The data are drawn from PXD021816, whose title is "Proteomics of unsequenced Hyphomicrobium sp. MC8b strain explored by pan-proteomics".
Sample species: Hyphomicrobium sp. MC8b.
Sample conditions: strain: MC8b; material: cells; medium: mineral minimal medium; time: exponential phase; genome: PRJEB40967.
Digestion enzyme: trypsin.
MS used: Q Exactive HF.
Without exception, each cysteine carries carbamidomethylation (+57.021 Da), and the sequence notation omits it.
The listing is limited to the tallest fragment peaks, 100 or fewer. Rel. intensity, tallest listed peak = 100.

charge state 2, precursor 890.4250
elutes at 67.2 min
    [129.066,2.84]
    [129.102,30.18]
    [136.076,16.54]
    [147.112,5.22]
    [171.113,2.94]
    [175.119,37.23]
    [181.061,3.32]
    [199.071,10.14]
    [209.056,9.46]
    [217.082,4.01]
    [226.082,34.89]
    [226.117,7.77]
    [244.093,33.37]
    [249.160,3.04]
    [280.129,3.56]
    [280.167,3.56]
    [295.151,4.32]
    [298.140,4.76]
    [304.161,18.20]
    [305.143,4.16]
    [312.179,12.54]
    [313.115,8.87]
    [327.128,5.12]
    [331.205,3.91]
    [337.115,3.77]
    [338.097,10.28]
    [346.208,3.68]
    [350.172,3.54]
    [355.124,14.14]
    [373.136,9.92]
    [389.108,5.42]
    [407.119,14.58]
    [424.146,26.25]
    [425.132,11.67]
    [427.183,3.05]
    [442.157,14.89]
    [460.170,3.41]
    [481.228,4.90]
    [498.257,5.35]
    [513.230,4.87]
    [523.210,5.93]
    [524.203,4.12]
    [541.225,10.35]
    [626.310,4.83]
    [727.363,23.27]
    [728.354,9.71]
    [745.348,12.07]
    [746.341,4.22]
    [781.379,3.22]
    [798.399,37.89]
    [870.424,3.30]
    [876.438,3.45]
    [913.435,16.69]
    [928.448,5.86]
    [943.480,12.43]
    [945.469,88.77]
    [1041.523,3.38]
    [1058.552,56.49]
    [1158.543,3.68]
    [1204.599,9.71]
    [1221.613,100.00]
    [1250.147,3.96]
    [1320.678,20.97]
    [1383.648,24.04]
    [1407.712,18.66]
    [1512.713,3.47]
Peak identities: {"y1": 175.119, "y2": 312.179, "y3": 498.257, "y4": 626.310, "y5": 727.363, "y6": 798.399, "y7": 945.469, "y8": 1058.552, "y9": 1221.613, "y10": 1320.678, "y11": 1407.712, "b2": 244.093, "b3": 373.136, "b4": 460.170, "y2-17": 295.151, "y3-17": 481.228, "y6-17": 781.379, "y7-17": 928.448, "y8-17": 1041.523, "y9-17": 1204.599, "b2-18": 226.082, "b3-18": 355.124, "b4-18": 442.157, "b5-18": 541.225, "ES-18 internal": 199.071, "ES internal": 217.082, "SVY internal": 350.172, "immonium Y": 136.076}
Best hit: ENESVYIFATQWHR - 0.99
Theoretical neutral mass: 1778.8376 Da; Precursor mass error: -1.2 ppm; Bond coverage: 12 of 13; Precursor neutral mass: 1778.835 Da